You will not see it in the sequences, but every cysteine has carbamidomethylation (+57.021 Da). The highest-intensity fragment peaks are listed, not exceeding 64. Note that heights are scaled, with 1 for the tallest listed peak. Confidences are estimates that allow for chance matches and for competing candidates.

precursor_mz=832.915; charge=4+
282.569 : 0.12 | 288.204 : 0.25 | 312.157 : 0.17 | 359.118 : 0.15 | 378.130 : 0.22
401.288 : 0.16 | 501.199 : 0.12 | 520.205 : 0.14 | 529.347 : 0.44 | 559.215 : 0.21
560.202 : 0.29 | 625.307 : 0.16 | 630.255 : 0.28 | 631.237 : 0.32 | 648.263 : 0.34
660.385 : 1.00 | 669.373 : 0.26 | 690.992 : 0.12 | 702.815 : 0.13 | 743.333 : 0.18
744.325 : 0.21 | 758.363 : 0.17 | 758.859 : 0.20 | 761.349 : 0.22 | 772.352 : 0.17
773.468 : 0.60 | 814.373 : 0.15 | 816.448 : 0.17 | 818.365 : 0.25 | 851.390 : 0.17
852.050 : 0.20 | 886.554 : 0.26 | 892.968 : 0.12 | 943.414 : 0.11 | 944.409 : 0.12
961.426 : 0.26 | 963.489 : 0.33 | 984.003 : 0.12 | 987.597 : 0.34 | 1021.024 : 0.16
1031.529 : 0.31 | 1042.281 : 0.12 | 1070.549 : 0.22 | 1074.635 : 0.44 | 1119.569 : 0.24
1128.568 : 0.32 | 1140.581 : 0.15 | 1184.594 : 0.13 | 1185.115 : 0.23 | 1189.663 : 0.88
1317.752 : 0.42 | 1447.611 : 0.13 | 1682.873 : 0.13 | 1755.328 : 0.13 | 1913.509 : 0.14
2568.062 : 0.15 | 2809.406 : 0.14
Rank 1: QAFDDAIAELDTLNEDSYKDSTLIMQLLR
Probability correct: 99%
Runners-up: none
Calculated monoisotopic mass: 3327.6181 Da
Share of listed intensity explained: 63%
Backbone bonds with an ion: 16 of 28
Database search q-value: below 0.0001
Protein: 14-3-3 protein eta (YWHAH, Q04917)
Location: 199-227
Measured neutral mass: 3327.631 Da
Stretches of unproven order: Q1-A6, A8-E9, L10-D11, T12-L13, N14-E15, D16-Y18, L28-R29
Peak annotations: 288.204 y2, 359.118 internal NED, 378.130 internal FDD, 401.288 y3, 529.347 y4, 559.215 b5-H2O, 560.202 b5-NH3, 630.255 b6-H2O, 631.237 b6-NH3, 648.263 b6, 660.385 y5, 743.333 b7-H2O, 744.325 b7-NH3, 761.349 b7, 773.468 y6, 814.373 b8-H2O, 886.554 y7, 943.414 b9-H2O, 944.409 b9-NH3, 961.426 b9, 963.489 y16^2, 987.597 y8, 1070.549 y18^2, 1074.635 y9, 1184.594 y20^2, 1189.663 y10, 1317.752 y11, 1682.873 y14

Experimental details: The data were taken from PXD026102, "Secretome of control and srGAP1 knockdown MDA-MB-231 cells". Source organism: Homo sapiens. Sample details: strain: MDA-MB-231; material: conditioned medium (secretome); health: breast cancer; time: 48 h conditioning. Protein digestion was performed with trypsin. For these measurements the instrument was Q Exactive HF.